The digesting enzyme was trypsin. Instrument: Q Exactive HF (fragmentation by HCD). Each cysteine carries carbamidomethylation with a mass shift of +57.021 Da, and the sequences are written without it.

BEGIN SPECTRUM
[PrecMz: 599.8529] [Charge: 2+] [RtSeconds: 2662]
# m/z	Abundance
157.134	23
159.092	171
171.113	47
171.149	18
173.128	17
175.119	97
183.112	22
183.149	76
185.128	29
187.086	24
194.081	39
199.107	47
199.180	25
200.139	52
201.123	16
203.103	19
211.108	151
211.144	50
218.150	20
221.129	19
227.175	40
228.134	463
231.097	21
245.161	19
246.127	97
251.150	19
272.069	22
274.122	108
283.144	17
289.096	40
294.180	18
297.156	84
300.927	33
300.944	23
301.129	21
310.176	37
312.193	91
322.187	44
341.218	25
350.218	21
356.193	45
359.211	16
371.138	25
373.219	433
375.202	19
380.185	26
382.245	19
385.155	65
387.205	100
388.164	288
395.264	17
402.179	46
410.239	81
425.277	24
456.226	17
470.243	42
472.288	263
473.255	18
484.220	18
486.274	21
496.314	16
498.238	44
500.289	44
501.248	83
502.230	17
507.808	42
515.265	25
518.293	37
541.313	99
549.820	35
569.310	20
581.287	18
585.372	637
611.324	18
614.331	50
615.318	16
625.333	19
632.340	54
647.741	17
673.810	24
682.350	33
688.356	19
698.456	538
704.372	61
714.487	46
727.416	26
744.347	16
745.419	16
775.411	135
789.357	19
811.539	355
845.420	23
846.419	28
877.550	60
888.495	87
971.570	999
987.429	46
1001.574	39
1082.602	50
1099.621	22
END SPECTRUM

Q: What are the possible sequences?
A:
  VQCLILVPTR | 0.99

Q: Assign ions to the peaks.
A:
171.11 PT-28 internal
175.12 y1
199.11 PT internal
199.18 LI-28 internal
200.14 a2
211.11 b2-17
227.18 LI internal
228.13 b2
246.13 CL-28 internal
274.12 CL internal
289.10 QC internal
341.22 y6-17^2
356.19 y3-17
371.14 b3-17
373.22 y3
387.21 CLI internal
388.16 b3
402.18 QCL internal
472.29 y4
473.26 a4
484.22 b4-17
500.29 CLIL internal
501.25 b4
515.27 QCLI internal
541.31 y9-18^2
585.37 y5
614.33 b5
698.46 y6
727.42 b6
811.54 y7
971.57 y8
1082.60 y9-17
1099.62 y9

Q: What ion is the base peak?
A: m/z 971.570: y8, the last 8 residues (CLILVPTR), charge 1+.